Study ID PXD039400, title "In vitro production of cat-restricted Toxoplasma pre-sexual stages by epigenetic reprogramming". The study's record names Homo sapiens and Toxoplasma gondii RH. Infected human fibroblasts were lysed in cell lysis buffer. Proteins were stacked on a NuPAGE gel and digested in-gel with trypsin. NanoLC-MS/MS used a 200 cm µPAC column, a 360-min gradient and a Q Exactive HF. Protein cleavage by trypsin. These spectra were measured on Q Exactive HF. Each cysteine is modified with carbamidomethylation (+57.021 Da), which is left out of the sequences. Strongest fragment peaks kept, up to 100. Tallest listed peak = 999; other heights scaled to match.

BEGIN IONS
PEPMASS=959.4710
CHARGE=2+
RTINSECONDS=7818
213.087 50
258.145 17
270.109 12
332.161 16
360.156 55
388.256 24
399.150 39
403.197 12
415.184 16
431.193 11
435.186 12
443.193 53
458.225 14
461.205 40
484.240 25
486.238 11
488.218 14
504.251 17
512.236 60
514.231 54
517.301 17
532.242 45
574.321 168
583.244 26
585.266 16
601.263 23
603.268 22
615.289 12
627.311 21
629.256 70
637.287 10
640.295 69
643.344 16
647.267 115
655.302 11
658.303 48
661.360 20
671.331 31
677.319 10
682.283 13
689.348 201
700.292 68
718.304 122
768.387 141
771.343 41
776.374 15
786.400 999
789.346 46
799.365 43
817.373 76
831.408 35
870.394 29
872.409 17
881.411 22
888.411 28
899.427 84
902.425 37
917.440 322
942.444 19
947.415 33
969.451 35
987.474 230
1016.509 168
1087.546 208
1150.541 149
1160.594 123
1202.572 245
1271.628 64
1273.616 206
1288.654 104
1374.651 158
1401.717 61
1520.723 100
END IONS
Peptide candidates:
#1 IAPDFTADAVMPN[Deamidated]GEIQK (confidence 0.99)
Precursor mass error: +4.4 ppm
Intensity explained: 65%
Bond coverage: 11 of 17
Protein match: Peroxiredoxin 3 (BN1205_025170, A0A0F7V1V9)
Taxon: Toxoplasma gondii
Peak labels: 213.087 -> int PD, 258.145 -> y2-17, 270.109 -> int PN[Deamidated]G, 360.156 -> int PDF, 388.256 -> y3, 399.150 -> int PN[Deamidated]GE, 415.184 -> int N[Deamidated]GEI, 431.193 -> int APDF, 435.186 -> int DFTA, 443.193 -> int VMPN[Deamidated], 461.205 -> int PDFT, 512.236 -> int PN[Deamidated]GEI, 517.301 -> y4, 532.242 -> int PDFTA, 574.321 -> y5, 627.311 -> b6-18, 640.295 -> int PN[Deamidated]GEIQ, 647.267 -> int PDFTAD, 671.331 -> y6-18, 689.348 -> y6, 768.387 -> y7-18, 786.400 -> y7, 899.427 -> y8-18, 902.425 -> b9, 917.440 -> y8, 1016.509 -> y9, 1087.546 -> y10, 1202.572 -> y11, 1273.616 -> y12, 1374.651 -> y13